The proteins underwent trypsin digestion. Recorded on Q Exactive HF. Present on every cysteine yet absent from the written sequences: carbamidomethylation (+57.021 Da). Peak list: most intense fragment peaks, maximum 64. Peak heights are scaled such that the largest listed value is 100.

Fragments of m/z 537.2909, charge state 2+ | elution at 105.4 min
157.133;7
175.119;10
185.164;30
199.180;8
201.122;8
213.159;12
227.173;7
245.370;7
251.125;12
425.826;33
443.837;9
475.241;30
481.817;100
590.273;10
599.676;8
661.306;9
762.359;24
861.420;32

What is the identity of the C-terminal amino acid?
Arginine, i.e. R.

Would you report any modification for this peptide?
None to report.

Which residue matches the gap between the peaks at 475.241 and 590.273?
Gap of 115.032 observed, consistent with residue mass 115.027 for aspartate (D).

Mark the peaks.
y(1) +R at 175.12 | y(4) +GGW at 475.24 | y(5) +D at 590.27 | y(6) +A at 661.31 | y(7) +T at 762.36 | y(8) +V at 861.42 | b(2) +LV at 213.16 | a(2) at 185.16 | int VT at 201.12

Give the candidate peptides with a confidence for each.
#1 LVVTADGGWR - very high, 99%

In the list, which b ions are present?
b2.